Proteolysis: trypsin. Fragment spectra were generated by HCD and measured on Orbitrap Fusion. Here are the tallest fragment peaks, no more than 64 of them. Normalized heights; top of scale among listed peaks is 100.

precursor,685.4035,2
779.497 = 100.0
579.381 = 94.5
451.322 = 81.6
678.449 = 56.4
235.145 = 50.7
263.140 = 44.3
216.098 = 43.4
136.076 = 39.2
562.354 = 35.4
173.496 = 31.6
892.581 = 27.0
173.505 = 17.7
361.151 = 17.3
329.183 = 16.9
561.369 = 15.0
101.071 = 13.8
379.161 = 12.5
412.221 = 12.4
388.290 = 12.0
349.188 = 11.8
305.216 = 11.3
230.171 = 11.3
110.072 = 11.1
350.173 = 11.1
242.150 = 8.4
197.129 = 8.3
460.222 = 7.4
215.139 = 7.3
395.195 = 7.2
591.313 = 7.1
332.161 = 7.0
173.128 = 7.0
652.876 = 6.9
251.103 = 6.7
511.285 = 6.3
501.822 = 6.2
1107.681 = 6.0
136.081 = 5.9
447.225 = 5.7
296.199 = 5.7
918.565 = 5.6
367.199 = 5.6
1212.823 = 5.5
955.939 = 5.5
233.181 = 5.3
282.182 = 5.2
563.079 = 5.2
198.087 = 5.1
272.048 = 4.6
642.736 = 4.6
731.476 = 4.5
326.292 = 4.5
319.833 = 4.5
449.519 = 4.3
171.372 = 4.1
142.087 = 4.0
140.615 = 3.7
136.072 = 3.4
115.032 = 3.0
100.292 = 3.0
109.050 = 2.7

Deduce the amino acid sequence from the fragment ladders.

For precursor m/z 685.4035 and charge 2+: neutral mass 1368.792 Da.

y series (read from the C-terminus; start 19.018, water plus a proton):
y1 451.322: +432.304 = K(+304.21)
y2 579.381: +128.059 = Q
y3 678.449: +99.068 = V
y4 779.497: +101.048 = T
y5 892.581: +113.084 = L/I
y7 1107.681: +215.100 = maybe N + T, or Q + S; order not shown
Between the last y ion and the whole peptide (MH+): 262.12 = maybe V + Y; order not shown

For the b series, read from the N-terminus and start from a proton (1.007):
b2 263.140: +262.133 = maybe V + Y; order not shown
b3 350.173: +87.033 = S
b5 591.313: +241.140 = maybe L/I + Q; order not shown

Given the precursor mass, the b ion at 350.173 and the y ion at 892.581 break bonds that are 128.05 apart: Q

Putting the steps together: [gap 262.133]SQLTVQK[TMTpro]. This is not a full sequence. Mass does not tell L from I, so L stands for either.

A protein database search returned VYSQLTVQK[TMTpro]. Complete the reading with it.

262.133: VY, 262.132 by calculation
Total: 1368.794 Da calculated, 1368.792 Da from the precursor.

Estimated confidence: 99%
Peak identities: immonium Q 101.071, immonium Y 136.076, LT-H2O internal 197.129, SQ-H2O internal 198.087, LT internal 215.139, SQ internal 216.098, a2 235.145, QL internal 242.150, YS internal 251.103, b2 263.140, whole tag 305.216, SQL internal 329.183, b3-H2O 332.161, b3 350.173, YSQ-H2O internal 361.151, YSQ internal 379.161, y1 451.322, b4-H2O 460.222, y6-H2O++ 501.822, y2-H2O 561.369, y2-NH3 562.354, y2 579.381, b5 591.313, y3 678.449, y4 779.497, y5 892.581, y7 1107.681